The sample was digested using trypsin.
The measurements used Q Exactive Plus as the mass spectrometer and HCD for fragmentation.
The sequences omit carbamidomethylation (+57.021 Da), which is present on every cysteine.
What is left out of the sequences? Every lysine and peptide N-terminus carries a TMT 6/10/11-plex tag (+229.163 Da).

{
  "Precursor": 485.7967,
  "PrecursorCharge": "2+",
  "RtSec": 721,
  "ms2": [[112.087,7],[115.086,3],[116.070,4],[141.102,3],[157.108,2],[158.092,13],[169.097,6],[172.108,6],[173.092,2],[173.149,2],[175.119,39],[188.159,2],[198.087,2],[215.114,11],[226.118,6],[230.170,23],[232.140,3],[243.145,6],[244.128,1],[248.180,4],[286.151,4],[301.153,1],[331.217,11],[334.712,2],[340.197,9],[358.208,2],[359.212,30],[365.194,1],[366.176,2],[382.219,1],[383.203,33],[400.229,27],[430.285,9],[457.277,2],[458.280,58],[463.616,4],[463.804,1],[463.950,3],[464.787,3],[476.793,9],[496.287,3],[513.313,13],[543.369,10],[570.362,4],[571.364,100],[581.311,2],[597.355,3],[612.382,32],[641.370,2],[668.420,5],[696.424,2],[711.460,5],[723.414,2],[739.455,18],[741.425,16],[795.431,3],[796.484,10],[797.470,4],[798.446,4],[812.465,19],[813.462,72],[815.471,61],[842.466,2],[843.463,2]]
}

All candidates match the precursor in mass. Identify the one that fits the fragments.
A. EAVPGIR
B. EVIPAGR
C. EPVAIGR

B. Per candidate, the matched b and y ions number 4 for A, 10 for B and 6 for C.

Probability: 0.99
Fragment ions:
| m/z | ion |
|---|---|
| 112.087 | immonium R-NH3 |
| 141.102 | PA-CO internal |
| 157.108 | y1-H2O+ |
| 158.092 | y1-NH3+ |
| 169.097 | PA internal |
| 175.119 | y1+ |
| 215.114 | y2-NH3+ |
| 226.118 | PAG internal |
| 230.170 | intact tag |
| 232.140 | y2+ |
| 286.151 | y3-NH3+ |
| 331.217 | a1+ |
| 359.212 | b1+ |
| 382.219 | y4-H2O+ |
| 383.203 | y4-NH3+ |
| 400.229 | y4+ |
| 430.285 | a2+ |
| 458.280 | b2+ |
| 476.793 | precursor-H2O++ |
| 496.287 | y5-NH3+ |
| 513.313 | y5+ |
| 543.369 | a3+ |
| 571.364 | b3+ |
| 612.382 | y6+ |
| 668.420 | b4+ |
| 711.460 | a5+ |
| 739.455 | b5+ |